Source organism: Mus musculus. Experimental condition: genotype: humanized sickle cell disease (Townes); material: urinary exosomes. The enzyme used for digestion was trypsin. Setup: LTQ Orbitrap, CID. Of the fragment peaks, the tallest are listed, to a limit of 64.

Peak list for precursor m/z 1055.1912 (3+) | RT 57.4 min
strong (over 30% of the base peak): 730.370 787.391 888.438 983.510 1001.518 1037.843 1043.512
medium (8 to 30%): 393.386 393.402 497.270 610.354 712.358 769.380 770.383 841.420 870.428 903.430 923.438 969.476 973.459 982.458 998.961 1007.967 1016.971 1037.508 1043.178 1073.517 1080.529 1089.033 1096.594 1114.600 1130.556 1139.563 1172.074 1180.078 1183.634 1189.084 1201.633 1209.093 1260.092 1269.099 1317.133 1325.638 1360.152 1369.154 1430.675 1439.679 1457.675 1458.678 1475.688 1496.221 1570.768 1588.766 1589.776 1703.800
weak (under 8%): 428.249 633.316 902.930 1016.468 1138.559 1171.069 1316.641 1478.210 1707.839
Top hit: VGTGLSLC[+57.0215]AQGC[+57.0215]SAILDTGTSLITGPSEEIR
ID confidence: fairly confident
Chemical formula: C131H223N37O49S2
Precursor mass error: -0.6 ppm
Bonds covered: 12 of 30
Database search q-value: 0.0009
Measured neutral mass: 3162.552 Da
Residues whose order the peaks leave open: V1-L5, S6-Q10, G11-I15, T18-T20, S27-R31
Fragment annotation:
428.249 b5+
497.270 b6-H2O+
610.354 b7-H2O+
633.316 y5+
712.358 y6-H2O+
730.370 y6+
769.380 y7-H2O+
770.383 b8-H2O+
787.391 y7+
841.420 b9-H2O+
870.428 y8-H2O+
888.438 y8+
969.476 b10-H2O+
983.510 y9-H2O+
1001.518 y9+
1080.529 y21-NH3++
1089.033 y21++
1096.594 y10-H2O+
1114.600 y10+
1180.078 y23-NH3++
1183.634 y11-H2O+
1201.633 y11+
1260.092 y24-NH3++
1360.152 y26-NH3++
1457.675 b15-H2O+
1458.678 b15-NH3+
1475.688 b15+
1570.768 b16-H2O+
1588.766 b16+
1589.776 b16+ 13C
1703.800 b17+